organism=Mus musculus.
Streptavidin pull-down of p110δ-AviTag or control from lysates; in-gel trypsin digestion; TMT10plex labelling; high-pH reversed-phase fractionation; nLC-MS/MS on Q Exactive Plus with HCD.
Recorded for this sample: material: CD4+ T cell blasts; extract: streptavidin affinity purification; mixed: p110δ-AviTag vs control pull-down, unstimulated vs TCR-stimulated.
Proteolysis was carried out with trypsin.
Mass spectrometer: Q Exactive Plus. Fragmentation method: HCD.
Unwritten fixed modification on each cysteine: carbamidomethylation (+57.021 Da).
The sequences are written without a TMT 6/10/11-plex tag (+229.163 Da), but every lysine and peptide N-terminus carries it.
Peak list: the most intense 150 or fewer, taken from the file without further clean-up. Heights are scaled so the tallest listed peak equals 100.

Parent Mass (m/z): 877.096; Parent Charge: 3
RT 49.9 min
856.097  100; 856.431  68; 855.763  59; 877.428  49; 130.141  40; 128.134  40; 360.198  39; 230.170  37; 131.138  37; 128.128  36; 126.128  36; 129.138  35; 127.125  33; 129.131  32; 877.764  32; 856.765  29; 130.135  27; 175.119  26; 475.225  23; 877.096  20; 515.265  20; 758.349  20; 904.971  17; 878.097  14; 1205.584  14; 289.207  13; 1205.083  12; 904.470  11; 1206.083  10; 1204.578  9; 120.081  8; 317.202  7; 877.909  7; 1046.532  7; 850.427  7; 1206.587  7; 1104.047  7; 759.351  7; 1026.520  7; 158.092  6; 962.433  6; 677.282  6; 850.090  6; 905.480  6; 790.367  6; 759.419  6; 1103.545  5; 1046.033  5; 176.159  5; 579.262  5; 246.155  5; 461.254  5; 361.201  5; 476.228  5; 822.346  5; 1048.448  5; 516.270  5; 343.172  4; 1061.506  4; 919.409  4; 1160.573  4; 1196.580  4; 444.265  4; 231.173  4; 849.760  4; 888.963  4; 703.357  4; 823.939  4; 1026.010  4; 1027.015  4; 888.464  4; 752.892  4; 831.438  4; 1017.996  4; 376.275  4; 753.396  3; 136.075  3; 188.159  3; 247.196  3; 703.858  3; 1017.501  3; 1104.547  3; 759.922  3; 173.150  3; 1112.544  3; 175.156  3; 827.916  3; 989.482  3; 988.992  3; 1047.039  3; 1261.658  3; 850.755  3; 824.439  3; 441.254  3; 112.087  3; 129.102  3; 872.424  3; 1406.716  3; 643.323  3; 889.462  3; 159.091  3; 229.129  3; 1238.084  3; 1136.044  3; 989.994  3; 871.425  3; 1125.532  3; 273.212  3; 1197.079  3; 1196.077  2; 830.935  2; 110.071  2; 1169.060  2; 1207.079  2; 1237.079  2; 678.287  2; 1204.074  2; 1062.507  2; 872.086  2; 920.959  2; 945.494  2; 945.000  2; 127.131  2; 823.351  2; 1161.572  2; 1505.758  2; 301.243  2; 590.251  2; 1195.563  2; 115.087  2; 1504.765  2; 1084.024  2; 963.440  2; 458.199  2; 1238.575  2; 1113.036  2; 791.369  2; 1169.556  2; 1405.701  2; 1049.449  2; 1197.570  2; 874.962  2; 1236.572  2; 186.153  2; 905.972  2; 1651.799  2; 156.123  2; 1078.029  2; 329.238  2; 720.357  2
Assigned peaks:
m/z 175.119: y1 +R
m/z 246.155: y2 +A
m/z 360.198: y3 +N
m/z 475.225: y4 +D
m/z 590.251: y5 +D
m/z 677.282: y6 +S
m/z 790.367: y7 +I
m/z 919.409: y8 +E
m/z 1048.448: y9 +E
m/z 1405.701: y10 +K
m/z 703.357: y10^2
m/z 1504.765: y11 +V
m/z 752.892: y11^2
m/z 830.935: y13^2 +GV
m/z 904.470: y14^2 +F
m/z 1026.010: y16^2 +QD
m/z 317.202: b1 +S
m/z 579.262: b3 +M(+15.99)D
m/z 822.346: b5 +QD
m/z 1078.029: b15^2
m/z 158.092: y1-NH3
m/z 229.129: y2-NH3
m/z 343.172: y3-NH3
m/z 458.199: y4-NH3
m/z 1017.501: y16-NH3^2
m/z 515.265: b3-CH4SO
m/z 643.323: b4-CH4SO
m/z 758.349: b5-CH4SO
m/z 962.433: b7-CH4SO
m/z 1061.506: b8-CH4SO
m/z 1160.573: b9-CH4SO
m/z 289.207: a1
m/z 855.763: precursor-CH4SO^3
m/z 871.425: precursor-NH3^3
m/z 877.096: precursor^3
m/z 112.087: imm. R-NH3
m/z 120.081: imm. F
m/z 230.170: intact tag
m/z 126.128: tag reporter
m/z 127.125: tag reporter
m/z 127.131: tag reporter
m/z 128.128: tag reporter
m/z 128.134: tag reporter
m/z 129.131: tag reporter
m/z 129.138: tag reporter
m/z 130.135: tag reporter
m/z 130.141: tag reporter
m/z 131.138: tag reporter
m/z 231.173: intact tag iso1
m/z 361.201: y3 iso1
m/z 476.228: y4 iso1
m/z 516.270: b3-CH4SO iso1
m/z 678.287: y6 iso1
m/z 703.858: y10^2 iso1
m/z 753.396: y11^2 iso1
m/z 759.351: b5-CH4SO iso1
m/z 791.369: y7 iso1
m/z 823.351: b5 iso1
m/z 831.438: y13^2 iso1
m/z 856.097: precursor-CH4SO^3 iso1
m/z 856.431: precursor-CH4SO^3 iso2
m/z 856.765: precursor-CH4SO^3 iso3
m/z 877.428: precursor^3 iso1
m/z 877.764: precursor^3 iso2
m/z 878.097: precursor^3 iso3
m/z 904.971: y14^2 iso1
m/z 905.480: y14^2 iso2
m/z 963.440: b7-CH4SO iso1
m/z 1017.996: y16-NH3^2 iso1
m/z 1026.520: y16^2 iso1
m/z 1027.015: y16^2 iso2
m/z 1049.449: y9 iso1
m/z 1062.507: b8-CH4SO iso1
m/z 1161.572: b9-CH4SO iso1
m/z 1406.716: y10 iso1
m/z 1505.758: y11 iso1
Sequence: SM(+15.99)DQDFGVVKEEISDDNAR
Certainty: 0.99
Mods: oxidation on M2; Monoisotopic mass: 2628.2743 Da; Matched intensity: 80%; Protein match: Segment polarity protein dishevelled homolog DVL-2 (Dvl2, Q60838); Organism: Mus musculus